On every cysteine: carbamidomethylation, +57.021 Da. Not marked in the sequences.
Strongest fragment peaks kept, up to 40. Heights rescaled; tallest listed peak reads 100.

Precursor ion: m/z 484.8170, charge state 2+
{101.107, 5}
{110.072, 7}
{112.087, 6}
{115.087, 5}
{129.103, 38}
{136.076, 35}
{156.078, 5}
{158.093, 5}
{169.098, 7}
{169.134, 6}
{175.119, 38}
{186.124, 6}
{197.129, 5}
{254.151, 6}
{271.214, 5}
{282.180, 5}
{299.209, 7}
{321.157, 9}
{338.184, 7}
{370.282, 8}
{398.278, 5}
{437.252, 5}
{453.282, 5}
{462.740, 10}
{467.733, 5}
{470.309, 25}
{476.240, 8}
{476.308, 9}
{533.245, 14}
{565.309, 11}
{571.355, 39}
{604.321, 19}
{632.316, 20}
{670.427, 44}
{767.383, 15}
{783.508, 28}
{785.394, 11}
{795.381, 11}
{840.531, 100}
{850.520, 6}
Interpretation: KGLVTPVVR
Match probability: 0.99
Monoisotopic mass: 967.6179 Da
Share of listed intensity explained: 59%
Bonds covered: 6 of 8
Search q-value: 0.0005
Protein: Dihydrolipoyllysine-residue succinyltransferase component of 2-oxoglutarate dehydrogenase complex, mitochondrial (KGD2, P19262)
Protein positions: 336-344
Protein's organism: Saccharomyces cerevisiae
Observed mass: 967.619 Da
Peptide ends: one end was not made by the enzyme
Labelled peaks:
{101.107, 5} a1
{110.072, 7} unassigned
{112.087, 6} imm(R-NH3)
{115.087, 5} unassigned
{129.103, 38} unassigned
{136.076, 35} unassigned
{156.078, 5} unassigned
{158.093, 5} y1-NH3
{169.098, 7} b2-NH3
{169.134, 6} PV-CO internal
{175.119, 38} y1
{186.124, 6} b2
{197.129, 5} PV internal
{254.151, 6} unassigned
{271.214, 5} a3
{282.180, 5} b3-NH3
{299.209, 7} b3
{321.157, 9} unassigned
{338.184, 7} unassigned
{370.282, 8} a4
{398.278, 5} b4
{437.252, 5} unassigned
{453.282, 5} y4-NH3
{462.740, 10} unassigned
{467.733, 5} unassigned
{470.309, 25} y4
{476.240, 8} unassigned
{476.308, 9} p-NH3^2
{533.245, 14} unassigned
{565.309, 11} unassigned
{571.355, 39} y5
{604.321, 19} unassigned
{632.316, 20} unassigned
{670.427, 44} y6
{767.383, 15} unassigned
{783.508, 28} y7
{785.394, 11} unassigned
{795.381, 11} unassigned
{840.531, 100} y8
{850.520, 6} unassigned

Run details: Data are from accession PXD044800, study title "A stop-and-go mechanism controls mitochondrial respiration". Sample source (organism): Saccharomyces cerevisiae. Experimental condition: material: mitochondria. The proteins had been digested by trypsin. Instrument = Orbitrap Exploris 480.